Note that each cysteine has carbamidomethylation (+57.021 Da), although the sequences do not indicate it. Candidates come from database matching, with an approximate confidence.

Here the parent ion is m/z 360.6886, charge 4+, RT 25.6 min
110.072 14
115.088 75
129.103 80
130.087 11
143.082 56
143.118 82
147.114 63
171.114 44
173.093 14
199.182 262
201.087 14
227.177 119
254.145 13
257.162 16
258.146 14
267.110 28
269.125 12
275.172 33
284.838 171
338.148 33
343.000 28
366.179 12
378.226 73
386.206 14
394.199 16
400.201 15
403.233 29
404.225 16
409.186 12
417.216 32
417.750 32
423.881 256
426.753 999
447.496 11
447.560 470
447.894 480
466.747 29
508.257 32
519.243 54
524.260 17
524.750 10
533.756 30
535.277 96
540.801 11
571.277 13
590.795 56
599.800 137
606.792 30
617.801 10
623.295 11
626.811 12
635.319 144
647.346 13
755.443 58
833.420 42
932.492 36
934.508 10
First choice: VAAEHVWKDEQK - 99%
Modifications: none; Formula: C64H98N18O20; Monoisotopic mass: 1438.7205 Da; Precursor mass error: +3.3 ppm; Bond coverage: 10 of 11; Protein: Gap junction beta-7 protein (GJB7, Q6PEY0); Position in protein: 38-49; Species: Homo sapiens; Precursor neutral mass: 1438.725 Da; Residues the ladder does not order: D9-E10
Annotation: 110.072 (imm. H) | 129.103 (y1-H2O) | 130.087 (y1-NH3) | 143.118 (a2) | 147.114 (y1) | 171.114 (b2) | 257.162 (y2-H2O) | 258.146 (y2-NH3) | 275.172 (y2) | 338.148 (int(AEH)) | 366.179 (int(EHV)) | 386.206 (y3-H2O) | 400.201 (y9+++) | 409.186 (int(AAEH)) | 417.216 (y6++) | 423.881 (y10+++) | 447.560 (y11+++) | 447.894 (y11+++ isotope) | 466.747 (y7++) | 508.257 (b5) | 519.243 (y4) | 535.277 (y8++) | 590.795 (y9-H2O++) | 599.800 (y9++) | 626.811 (y10-NH3++) | 635.319 (y10++) | 647.346 (y5) | 833.420 (y6) | 932.492 (y7)

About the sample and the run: Source species: Homo sapiens. Fragmentation was carried out by HCD.